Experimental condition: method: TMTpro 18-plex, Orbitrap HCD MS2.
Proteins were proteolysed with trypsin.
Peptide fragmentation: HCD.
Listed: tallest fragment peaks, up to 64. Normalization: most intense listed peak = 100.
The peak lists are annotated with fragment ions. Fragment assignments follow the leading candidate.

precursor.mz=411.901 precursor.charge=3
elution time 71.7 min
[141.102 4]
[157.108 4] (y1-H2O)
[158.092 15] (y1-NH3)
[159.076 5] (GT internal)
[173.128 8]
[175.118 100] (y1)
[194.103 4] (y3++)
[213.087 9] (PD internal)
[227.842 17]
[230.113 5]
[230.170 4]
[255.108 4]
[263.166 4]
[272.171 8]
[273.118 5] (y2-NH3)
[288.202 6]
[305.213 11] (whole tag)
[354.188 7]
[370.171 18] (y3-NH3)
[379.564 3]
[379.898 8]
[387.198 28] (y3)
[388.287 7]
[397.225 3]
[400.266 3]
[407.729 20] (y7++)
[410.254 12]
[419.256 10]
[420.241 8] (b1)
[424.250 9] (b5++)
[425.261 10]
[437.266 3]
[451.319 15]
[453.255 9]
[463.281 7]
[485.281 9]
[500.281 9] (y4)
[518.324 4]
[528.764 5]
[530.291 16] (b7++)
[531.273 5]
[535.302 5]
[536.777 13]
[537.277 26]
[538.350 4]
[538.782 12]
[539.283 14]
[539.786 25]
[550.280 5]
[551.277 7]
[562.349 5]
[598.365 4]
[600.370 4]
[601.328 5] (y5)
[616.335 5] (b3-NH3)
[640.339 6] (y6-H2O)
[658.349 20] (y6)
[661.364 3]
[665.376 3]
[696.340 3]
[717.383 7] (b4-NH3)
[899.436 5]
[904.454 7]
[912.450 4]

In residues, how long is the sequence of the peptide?
Residues: 8.

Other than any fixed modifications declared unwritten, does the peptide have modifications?
Yes, specifically a TMTpro tag on the N-terminus.

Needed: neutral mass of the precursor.
It comes to 1232.681 Da, via (m/z − 1.00728) × 3.

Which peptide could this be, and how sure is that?
[+304.2071]-DRGTLPDR
Chance of being right: 99%
Close rivals: n/a

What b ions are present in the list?
b1, b5 and b7.

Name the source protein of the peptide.
Nuclear envelope pore membrane protein POM 121C (POM121C, A8CG34), residues 193 to 200.

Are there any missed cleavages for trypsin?
Yes; the enzyme missed 1, after R2.